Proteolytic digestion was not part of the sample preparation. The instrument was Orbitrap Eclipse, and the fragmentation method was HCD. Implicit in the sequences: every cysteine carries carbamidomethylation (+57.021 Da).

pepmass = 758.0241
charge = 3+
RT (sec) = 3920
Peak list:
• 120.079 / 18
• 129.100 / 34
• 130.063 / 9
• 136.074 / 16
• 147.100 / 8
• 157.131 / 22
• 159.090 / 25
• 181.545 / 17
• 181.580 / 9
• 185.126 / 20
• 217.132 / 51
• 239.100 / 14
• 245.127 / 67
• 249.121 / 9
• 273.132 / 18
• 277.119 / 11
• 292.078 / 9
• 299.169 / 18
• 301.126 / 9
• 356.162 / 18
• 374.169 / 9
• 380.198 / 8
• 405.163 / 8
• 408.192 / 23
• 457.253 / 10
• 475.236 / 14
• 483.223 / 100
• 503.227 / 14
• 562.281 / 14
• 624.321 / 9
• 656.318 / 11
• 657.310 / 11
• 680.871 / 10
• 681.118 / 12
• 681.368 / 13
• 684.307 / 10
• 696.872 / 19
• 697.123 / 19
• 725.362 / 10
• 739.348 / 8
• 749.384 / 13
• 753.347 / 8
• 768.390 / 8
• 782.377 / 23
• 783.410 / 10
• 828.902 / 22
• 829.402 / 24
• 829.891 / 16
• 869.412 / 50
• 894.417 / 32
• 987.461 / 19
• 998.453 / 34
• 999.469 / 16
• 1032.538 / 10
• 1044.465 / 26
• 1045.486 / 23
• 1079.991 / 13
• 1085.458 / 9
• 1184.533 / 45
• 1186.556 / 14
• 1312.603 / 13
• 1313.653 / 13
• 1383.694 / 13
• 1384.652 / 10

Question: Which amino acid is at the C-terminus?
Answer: Threonine [T].

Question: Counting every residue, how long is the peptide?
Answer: Residue count: 19.

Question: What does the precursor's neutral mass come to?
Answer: Subtract 1.00728 from the m/z and multiply the result by 3: 2271.050 Da.

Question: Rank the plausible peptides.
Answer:
1. LANWMCLAKWESGYNTRAT | 99%

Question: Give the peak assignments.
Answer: y6 (725.362) | y7 (782.377) | y8 (869.412) | y9 (998.453) | y10 (1184.533) | y11 (1312.603) | y14^2+ (828.902) | y15^2+ (894.417) | y16^2+ (987.461) | y17^2+ (1044.465) | y18^2+ (1079.991) | b2 (185.126) | b3 (299.169) | y5-17^2+ (273.132) | a2 (157.131) | internal MCL (405.163) | imm. Y (136.074) | imm. W (159.090) | y14^2+ 13C (829.402)

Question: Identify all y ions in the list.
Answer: y6, y7, y8, y9, y10, y11, y14, y15, y16, y17 and y18.

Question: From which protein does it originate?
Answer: Lysozyme C (LYZ, P61626), residues 43 to 61.